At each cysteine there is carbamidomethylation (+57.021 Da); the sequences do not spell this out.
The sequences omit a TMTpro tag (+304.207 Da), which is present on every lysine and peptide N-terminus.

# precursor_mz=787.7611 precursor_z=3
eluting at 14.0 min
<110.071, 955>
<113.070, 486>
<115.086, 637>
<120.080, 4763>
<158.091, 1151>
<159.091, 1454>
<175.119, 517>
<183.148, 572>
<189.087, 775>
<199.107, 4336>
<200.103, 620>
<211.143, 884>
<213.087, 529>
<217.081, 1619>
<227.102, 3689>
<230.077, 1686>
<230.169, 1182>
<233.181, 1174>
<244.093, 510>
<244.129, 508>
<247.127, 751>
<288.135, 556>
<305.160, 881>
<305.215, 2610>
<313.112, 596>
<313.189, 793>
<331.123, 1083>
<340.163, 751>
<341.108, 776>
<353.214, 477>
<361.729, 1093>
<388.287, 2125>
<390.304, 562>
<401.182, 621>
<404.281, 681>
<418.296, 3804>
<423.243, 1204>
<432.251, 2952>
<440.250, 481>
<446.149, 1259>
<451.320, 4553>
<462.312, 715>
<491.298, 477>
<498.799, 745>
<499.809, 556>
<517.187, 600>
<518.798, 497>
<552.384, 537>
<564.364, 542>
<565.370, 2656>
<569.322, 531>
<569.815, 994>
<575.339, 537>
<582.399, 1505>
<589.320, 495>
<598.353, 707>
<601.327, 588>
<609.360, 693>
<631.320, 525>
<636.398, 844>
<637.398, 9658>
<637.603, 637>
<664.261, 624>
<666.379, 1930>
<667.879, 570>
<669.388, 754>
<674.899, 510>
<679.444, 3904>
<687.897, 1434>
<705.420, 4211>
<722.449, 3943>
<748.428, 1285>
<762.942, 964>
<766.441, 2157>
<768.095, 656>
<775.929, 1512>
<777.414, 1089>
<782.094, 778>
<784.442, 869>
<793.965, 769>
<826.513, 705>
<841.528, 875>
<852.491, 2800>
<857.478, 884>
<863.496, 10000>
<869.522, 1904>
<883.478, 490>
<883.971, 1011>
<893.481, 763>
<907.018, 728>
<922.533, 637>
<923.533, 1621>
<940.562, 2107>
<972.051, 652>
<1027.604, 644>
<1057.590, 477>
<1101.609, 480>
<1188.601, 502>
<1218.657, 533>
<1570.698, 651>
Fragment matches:
- 120.080: Imm-F
- 159.091: Imm-W
- 183.148: int(LP-CO)
- 189.087: int(SE-CO)
- 199.107: int(PE-CO)
- 211.143: int(LP)
- 217.081: int(SE)
- 227.102: int(PE)
- 230.077: int(ND)
- 244.093: int(EN)
- 305.160: int(FR[Deamidated])
- 305.215: intact tag
- 313.112: int(SEN-H2O)
- 331.123: int(SEN)
- 353.214: b3-NH3^2
- 361.729: b3^2
- 390.304: a1
- 418.296: b1
- 423.243: y4-H2O^2
- 432.251: y4^2
- 446.149: int(SEND)
- 451.320: y1
- 565.370: b2
- 569.815: b7-H2O^2
- 637.398: y2
- 705.420: b3-NH3
- 722.449: b3
- 748.428: y3-H2O
- 766.441: y3
- 782.094: precursor-NH3^3
- 841.528: a4
- 852.491: b4-NH3
- 863.496: y4
- 869.522: b4
- 922.533: b5-H2O
- 923.533: b5-NH3
- 940.562: b5
- 1027.604: b6
Candidate peptides:
- LFR[Deamidated]FASENDLPEWK: 90%
Modifications: citrullination on R3
Formula: C98[13C]14H167N21[15N]4O30
Theoretical neutral mass: 2360.2662 Da
Precursor mass error: -2.0 ppm
Bond coverage: 10 of 13
Source protein: Ran-specific GTPase-activating protein (RANBP1, P43487)
Location: 55-68
Protein's organism: Homo sapiens
Precursor neutral mass: 2360.261 Da

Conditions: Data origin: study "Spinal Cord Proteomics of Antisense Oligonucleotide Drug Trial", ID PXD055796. The material is from Homo sapiens. Sample conditions: run type: fraction series; material: spinal cord tissue; extract: high-pH reversed-phase peptide fraction; fraction: 05. enzyme=trypsin. Instrument: Orbitrap Astral (fragmentation by HCD).